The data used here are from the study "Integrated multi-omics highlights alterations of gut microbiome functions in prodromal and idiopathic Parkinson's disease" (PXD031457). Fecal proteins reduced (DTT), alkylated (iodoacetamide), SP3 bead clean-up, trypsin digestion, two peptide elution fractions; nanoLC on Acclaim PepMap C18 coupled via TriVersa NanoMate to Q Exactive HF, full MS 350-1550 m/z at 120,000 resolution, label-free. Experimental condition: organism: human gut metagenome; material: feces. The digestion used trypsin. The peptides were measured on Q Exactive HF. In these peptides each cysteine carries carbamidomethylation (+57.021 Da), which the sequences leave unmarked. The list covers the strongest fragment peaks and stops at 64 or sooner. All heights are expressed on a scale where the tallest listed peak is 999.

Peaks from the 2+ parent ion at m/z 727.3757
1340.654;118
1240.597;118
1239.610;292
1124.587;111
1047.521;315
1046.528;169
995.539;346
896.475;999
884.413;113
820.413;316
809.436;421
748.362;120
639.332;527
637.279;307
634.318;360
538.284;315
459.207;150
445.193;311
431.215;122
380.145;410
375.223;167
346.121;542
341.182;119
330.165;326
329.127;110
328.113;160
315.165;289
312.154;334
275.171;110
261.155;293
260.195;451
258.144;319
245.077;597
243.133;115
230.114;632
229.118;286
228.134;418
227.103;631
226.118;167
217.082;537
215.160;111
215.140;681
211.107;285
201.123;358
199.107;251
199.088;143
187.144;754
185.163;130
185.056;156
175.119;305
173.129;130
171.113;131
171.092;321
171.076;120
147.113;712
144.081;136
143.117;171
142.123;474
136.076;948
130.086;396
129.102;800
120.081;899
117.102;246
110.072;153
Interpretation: ITDEVSGITYDIK
Match confidence: 0.99
Mods: none
Formula: C64H104N14O24
Theoretical neutral mass: 1452.7348 Da
Precursor error: +1.4 ppm
Share of listed intensity explained: 51%
Bond coverage: 11 of 12
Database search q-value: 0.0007
Neutral mass: 1452.737 Da
Order not fixed by the main ion series: G7-I8
Assigned peaks: y1 at 147.113 | y2 at 260.195 | y3 at 375.223 | y4 at 538.284 | y5 at 639.332 | y7 at 809.436 | y8 at 896.475 | y9 at 995.539 | y10 at 1124.587 | y11 at 1239.610 | y12 at 1340.654 | b2 at 215.140 | b3 at 330.165 | b4 at 459.207 | y1-H2O at 129.102 | y1-NH3 at 130.086 | b3-H2O at 312.154 | a2 at 187.144 | a4 at 431.215 | int. SGI at 258.144 | int. TDE-H2O at 328.113 | int. TDE at 346.121 | int. TYD at 380.145 | int. TDEV at 445.193 | Imm-Y at 136.076 | y11 isotope at 1240.597